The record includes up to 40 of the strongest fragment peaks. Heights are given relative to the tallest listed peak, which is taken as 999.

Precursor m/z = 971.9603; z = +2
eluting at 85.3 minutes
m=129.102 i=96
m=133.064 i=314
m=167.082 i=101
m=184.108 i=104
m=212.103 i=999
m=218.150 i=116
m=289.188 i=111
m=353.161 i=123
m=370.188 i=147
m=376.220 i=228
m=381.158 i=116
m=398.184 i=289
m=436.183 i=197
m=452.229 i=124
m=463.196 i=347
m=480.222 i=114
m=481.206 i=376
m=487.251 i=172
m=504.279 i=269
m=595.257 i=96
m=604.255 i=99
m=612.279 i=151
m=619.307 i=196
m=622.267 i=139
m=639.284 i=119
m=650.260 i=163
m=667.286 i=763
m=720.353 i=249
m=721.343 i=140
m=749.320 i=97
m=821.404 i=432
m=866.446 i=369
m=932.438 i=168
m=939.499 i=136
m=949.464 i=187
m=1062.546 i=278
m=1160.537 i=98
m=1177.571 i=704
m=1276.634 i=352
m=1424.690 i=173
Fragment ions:
ion	m/z
y1-H2O	129.102
int. PN-CO	184.108
int. PN	212.103
y2	218.150
y3	289.188
y4	376.220
int. PNW	398.184
b5-H2O	463.196
b5	481.206
y5-NH3	487.251
y5	504.279
int. PNWVD	612.279
y6	619.307
b6-NH3	650.260
b6	667.286
y7	720.353
b7-NH3	749.320
y8	821.404
y9-NH3	932.438
y9	949.464
y10	1062.546
y11-NH3	1160.537
y11	1177.571
y12	1276.634
Possible sequences: {"[Gln->pyro-Glu]-QGTPNWVDLQTTDQSAAK": "99%"}
Modifications: cyclisation to pyroglutamate on the N-terminus
Formula: C83H127N23O31
Calculated monoisotopic mass: 1941.9068 Da
Explained intensity: 73%
Bond coverage: 12 of 17
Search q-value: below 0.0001
Source protein: Putative glyoxylase CFP32 (cfp32, P9WIR3)
Stretches of unproven order: Q1-N5, A17-K18

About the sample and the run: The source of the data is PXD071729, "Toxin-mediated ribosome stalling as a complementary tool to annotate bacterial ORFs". The sample derives from Mycobacterium tuberculosis H37Rv. Digest: trypsin. Tandem mass spectra were obtained on Orbitrap Eclipse.